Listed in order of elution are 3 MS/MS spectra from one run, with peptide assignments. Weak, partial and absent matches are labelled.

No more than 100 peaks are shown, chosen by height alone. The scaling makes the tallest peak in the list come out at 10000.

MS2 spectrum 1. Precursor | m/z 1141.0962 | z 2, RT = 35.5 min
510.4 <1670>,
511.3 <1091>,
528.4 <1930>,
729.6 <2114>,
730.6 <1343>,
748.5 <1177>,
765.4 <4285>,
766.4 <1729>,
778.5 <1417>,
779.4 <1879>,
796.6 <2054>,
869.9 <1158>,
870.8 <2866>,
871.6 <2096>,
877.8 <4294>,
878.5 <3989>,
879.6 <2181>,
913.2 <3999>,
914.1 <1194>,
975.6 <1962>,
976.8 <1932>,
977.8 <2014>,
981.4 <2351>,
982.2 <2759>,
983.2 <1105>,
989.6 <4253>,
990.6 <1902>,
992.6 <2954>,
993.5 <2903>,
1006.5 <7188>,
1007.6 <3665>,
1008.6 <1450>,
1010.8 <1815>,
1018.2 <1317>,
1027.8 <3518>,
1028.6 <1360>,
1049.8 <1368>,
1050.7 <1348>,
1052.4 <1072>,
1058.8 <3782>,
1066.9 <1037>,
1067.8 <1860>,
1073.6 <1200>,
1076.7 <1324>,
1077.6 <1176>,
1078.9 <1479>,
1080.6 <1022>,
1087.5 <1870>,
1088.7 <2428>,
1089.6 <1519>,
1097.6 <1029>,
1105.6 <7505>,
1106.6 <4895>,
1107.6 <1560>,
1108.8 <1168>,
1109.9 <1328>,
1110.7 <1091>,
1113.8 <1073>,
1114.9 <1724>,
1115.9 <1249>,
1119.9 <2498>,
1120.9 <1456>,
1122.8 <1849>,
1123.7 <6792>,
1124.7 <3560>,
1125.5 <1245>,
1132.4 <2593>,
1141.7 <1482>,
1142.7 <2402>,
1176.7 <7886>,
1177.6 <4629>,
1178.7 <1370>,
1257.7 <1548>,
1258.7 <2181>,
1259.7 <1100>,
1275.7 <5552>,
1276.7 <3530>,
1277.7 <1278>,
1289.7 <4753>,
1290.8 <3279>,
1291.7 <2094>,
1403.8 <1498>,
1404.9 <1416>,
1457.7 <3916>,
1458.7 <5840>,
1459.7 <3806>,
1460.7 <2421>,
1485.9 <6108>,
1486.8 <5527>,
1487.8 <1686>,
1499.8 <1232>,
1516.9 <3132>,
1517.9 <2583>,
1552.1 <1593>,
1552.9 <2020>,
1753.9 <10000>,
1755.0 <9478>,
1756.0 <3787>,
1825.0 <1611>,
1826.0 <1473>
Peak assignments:
ion	m/z
b6	528.4
y6	765.4
y6 M+1	766.4
b9-H2O	778.5
b9-NH3	779.4
b9	796.6
y16^2	877.8
y7	878.5
y7 M+1	879.6
y17^2	913.2
b11-NH3	975.6
b11	992.6
y8	1006.5
y8 M+1	1007.6
y19^2	1027.8
b21^2	1058.8
b12-NH3 or y9-NH3	1088.7
y9 or b12	1105.6
precursor-H2O^2	1132.4
y10 or b13	1176.7
b14-H2O	1257.7
b14-NH3	1258.7
b14-NH3 M+1	1259.7
b14	1275.7
b14 M+1	1276.7
y11	1289.7
y11 M+1	1290.8
b15	1403.8
b15 M+1	1404.9
y13	1485.9
y13 M+1	1486.8
b16-NH3	1499.8
b16	1516.9
b16 M+1	1517.9
y16	1753.9
y16 M+1	1755.0
y17	1825.0
y17 M+1	1826.0
Putative peptide: GGLTQAPGNPVLAVQINQDKNF
Posterior probability: 99%
Bond coverage: 9 of 21
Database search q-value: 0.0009
Source protein: Splicing factor U2AF 65 kDa subunit (U2AF2, P26368)
Residues the ladder does not order: G1-L3, T4-Q5, P7-N9, P10-V11, L12-V14, N17-N21

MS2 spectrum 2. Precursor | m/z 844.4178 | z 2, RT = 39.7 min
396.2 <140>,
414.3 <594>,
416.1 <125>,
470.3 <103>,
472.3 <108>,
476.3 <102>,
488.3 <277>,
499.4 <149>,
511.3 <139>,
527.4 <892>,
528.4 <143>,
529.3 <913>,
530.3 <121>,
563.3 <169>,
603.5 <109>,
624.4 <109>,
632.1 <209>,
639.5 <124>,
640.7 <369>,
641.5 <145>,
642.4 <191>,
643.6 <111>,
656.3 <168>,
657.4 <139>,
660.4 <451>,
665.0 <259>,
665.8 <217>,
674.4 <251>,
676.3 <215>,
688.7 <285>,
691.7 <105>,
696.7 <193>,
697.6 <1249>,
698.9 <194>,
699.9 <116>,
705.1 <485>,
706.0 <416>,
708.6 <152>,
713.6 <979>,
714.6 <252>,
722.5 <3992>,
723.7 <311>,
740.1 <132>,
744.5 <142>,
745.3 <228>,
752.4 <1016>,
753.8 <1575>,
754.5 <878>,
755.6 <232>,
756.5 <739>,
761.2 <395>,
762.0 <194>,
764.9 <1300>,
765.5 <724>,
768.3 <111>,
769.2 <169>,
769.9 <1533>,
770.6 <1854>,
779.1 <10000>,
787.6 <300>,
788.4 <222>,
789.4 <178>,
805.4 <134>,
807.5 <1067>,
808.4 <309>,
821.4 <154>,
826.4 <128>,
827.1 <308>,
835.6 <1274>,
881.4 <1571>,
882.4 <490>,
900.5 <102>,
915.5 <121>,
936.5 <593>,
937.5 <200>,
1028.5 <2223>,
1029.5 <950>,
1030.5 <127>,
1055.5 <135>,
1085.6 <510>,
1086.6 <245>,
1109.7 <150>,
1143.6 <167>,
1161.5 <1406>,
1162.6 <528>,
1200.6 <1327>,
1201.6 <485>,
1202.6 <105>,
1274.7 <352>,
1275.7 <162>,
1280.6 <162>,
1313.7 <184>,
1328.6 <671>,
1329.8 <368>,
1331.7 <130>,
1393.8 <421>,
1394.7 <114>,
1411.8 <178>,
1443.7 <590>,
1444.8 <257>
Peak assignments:
ion	m/z
b3	414.3
y4	488.3
b4	527.4
b4 M+1	528.4
y6	660.4
y12-H2O^2	697.6
b12^2	722.5
b6	752.4
b13-H2O^2	769.9
b13^2 or y13-H2O^2	779.1
y7	807.5
y7 M+1	808.4
precursor-H2O^2	835.6
b7	881.4
b7 M+1	882.4
y8	936.5
y8 M+1	937.5
b8	1028.5
b8 M+1	1029.5
b9	1085.6
b9 M+1	1086.6
y10	1161.5
y10 M+1	1162.6
b10	1200.6
b10 M+1	1201.6
y11	1274.7
y11 M+1	1275.7
b11	1328.6
b11 M+1	1329.8
y12-H2O	1393.8
b12	1443.7
b12 M+1	1444.8
Putative peptide: IYHLPQEFGDQDLL
Posterior probability: 50%
Alternative assignments: IYHLPQEFGDQDIL, probability 50%
Mass alone cannot separate the I and L versions.

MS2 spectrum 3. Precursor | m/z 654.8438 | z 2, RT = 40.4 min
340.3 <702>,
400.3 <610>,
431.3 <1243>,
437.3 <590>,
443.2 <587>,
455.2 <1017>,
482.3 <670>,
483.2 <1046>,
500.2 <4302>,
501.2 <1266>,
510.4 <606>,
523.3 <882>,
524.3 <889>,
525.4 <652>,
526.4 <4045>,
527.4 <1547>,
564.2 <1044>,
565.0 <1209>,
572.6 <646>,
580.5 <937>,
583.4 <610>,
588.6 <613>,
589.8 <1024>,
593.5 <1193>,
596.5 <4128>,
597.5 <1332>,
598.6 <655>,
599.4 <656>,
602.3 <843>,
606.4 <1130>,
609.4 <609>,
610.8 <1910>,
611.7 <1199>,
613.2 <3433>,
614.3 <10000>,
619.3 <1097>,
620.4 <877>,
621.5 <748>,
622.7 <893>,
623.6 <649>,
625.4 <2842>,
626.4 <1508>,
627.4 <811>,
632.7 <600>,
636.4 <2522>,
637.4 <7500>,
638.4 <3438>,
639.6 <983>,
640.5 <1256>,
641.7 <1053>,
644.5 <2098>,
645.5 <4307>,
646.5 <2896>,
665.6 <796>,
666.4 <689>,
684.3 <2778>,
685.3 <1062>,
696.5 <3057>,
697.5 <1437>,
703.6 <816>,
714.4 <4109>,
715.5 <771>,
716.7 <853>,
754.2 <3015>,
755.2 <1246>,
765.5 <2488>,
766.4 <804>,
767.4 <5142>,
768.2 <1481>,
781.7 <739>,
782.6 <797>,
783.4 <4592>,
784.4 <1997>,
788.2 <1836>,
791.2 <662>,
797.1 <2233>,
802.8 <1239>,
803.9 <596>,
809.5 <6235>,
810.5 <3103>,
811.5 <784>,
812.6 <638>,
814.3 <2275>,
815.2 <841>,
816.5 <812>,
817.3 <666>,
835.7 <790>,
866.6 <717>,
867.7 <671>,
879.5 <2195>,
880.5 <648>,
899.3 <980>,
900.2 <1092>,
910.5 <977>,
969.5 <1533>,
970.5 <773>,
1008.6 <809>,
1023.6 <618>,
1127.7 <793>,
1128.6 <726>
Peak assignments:
ion	m/z
b3	340.3
y3	443.2
y4-H2O	482.3
y4-NH3	483.2
y4	500.2
y4 M+1	501.2
b5	526.4
b5 M+1	527.4
y5	613.2
b6	625.4
b6 M+1	626.4
y6	684.3
y6 M+1	685.3
b7	696.5
b7 M+1	697.5
y7	783.4
y7 M+1	784.4
b8	809.5
b8 M+1	810.5
b9	866.6
y9	969.5
y9 M+1	970.5
b11	1127.7
Putative peptide: ILLGEVALGNM[+15.9949]Y
Posterior probability: 99%
Bond coverage: 7 of 11
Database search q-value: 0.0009
Source protein: Poly [ADP-ribose] polymerase 1 (PARP1, P09874)
Residues the ladder does not order: G4-E5, N10-M11

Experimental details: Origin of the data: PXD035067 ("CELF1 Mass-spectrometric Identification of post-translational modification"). The sample under study is from Homo sapiens. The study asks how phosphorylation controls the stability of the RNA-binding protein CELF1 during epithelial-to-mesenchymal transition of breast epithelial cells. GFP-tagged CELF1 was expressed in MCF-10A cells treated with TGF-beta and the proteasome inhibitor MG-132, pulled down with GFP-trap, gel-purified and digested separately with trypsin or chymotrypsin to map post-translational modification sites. GFP-trap immunoprecipitation of GFP-CELF1, SDS-PAGE gel excision (50-120 kDa), trypsin or chymotrypsin digestion; nano-LC C18 45 min gradient, Orbitrap Fusion Lumos DDA top 30, CID ion trap MS/MS; Mascot search with phospho and GlyGly modifications. Conditions of this sample: strain: MCF-10A; material: cells, GFP-CELF1 immunoprecipitate gel band; genotype: overexpression of GFP-tagged wild-type CELF1; extract: chymotrypsin digest. Digest: chymotrypsin. These are CID spectra acquired on Orbitrap Fusion Lumos. Fragment tolerance: 0.5 m/z.